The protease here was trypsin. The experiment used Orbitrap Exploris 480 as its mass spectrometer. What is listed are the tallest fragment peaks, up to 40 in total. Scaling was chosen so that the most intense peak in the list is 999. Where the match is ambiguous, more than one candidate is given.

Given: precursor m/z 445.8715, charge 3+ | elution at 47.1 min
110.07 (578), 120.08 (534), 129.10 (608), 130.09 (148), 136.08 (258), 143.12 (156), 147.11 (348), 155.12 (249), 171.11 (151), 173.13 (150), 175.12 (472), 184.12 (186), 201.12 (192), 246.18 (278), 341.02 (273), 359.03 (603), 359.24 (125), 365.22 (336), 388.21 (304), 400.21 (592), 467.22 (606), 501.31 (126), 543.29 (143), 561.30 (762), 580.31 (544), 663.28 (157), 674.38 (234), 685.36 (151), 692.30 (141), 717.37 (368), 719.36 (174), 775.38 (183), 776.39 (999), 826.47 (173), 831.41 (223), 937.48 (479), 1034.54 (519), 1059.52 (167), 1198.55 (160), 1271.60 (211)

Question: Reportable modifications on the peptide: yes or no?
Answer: Yes, modified as follows: oxidation on M1.

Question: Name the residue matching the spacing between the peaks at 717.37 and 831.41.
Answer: The observed gap, 114.04, agrees with the residue mass of asparagine (N), 114.04.

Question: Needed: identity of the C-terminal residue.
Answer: Arginine (R)

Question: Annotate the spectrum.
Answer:
m/z 467.22: y3
m/z 110.07: imm H
m/z 580.31: y4
m/z 175.12: y1
m/z 717.37: y5
m/z 136.08: imm Y
m/z 831.41: y6
m/z 1059.52: y8
m/z 692.30: b6-CH4SO

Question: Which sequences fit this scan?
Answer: M[Oxidation]EDLNHLYER
Reliability: almost certain

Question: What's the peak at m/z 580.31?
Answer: mz=580.31; ion=y4; description=the last 4 residues (LYER), charge 1+

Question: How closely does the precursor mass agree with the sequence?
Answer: The expected m/z is 445.8714, making the error +0.1 ppm.

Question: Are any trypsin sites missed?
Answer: No site was missed.

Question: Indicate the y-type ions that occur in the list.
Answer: y1, y3, y4, y5, y6 and y8.